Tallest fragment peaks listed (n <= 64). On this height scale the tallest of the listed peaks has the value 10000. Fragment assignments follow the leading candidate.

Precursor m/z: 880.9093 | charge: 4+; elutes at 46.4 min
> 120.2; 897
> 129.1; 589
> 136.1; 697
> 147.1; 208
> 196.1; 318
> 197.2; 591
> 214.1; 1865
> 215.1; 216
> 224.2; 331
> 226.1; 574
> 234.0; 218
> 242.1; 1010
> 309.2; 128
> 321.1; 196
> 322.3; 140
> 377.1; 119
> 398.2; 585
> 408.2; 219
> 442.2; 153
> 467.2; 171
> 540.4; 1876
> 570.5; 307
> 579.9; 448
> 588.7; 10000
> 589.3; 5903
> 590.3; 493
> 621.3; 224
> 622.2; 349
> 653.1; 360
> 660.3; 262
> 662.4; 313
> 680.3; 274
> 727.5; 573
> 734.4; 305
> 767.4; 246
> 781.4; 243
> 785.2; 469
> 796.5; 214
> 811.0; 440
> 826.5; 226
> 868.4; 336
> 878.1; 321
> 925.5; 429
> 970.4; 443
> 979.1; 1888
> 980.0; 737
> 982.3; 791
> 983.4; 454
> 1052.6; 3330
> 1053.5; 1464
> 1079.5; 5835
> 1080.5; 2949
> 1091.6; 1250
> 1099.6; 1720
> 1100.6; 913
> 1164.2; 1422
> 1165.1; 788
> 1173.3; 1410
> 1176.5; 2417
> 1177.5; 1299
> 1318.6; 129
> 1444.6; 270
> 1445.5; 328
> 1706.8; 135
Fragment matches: 147.1: y(1) +K, 234.0: y(2) +S, 408.2: y(4) +SS, 680.3: y(7) +NSA, 781.4: y(8) +T, 868.4: y(9) +S, 925.5: y(10) +G, 982.3: y(11) +G, 1079.5: y(12) +P, 540.4: y(12) 2+, 1176.5: y(13) +P, 588.7: y(13) 2+, 242.1: b(2) +QL, 467.2: b(4) +PQ, 1099.6: b(20) 2+, 1173.3: b(21) 2+ +F, 129.1: y(1)-H2O, 224.2: b(2)-H2O, 621.3: b(6)-H2O, 622.2: b(6)-NH3, 785.2: b(7)-NH3, 1164.2: b(21)-H2O 2+, 214.1: a(2), 120.2: imm. F, 136.1: imm. Y, 983.4: y(11) isotope, 1080.5: y(12) isotope, 1177.5: y(13) isotope
Candidate: QLPQGDYVKKPGDGDSFYSDFPPGGSTNSASSSK (90%)
Mods: none; Formula: C153H226N40O56; Error: +0.4 ppm; Intensity explained: 61%; Bond coverage: 13 of 33; From protein: Disintegrin and metalloproteinase domain-containing protein 22 (Adam22, Q9R1V6); Protein positions: 766-799; Precursor neutral mass: 3519.608 Da

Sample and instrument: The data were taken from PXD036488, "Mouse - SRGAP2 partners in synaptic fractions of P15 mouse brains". Sample source (organism): Mus musculus. Sample conditions: strain: Swiss; material: brain synaptic membrane fraction; time: postnatal day 15; extract: co-immunoprecipitation, on-bead tryptic digest. Peptides were produced with trypsin as the protease. Measured on Orbitrap Fusion (HCD). Fragment m/z values are accurate only to about 0.5.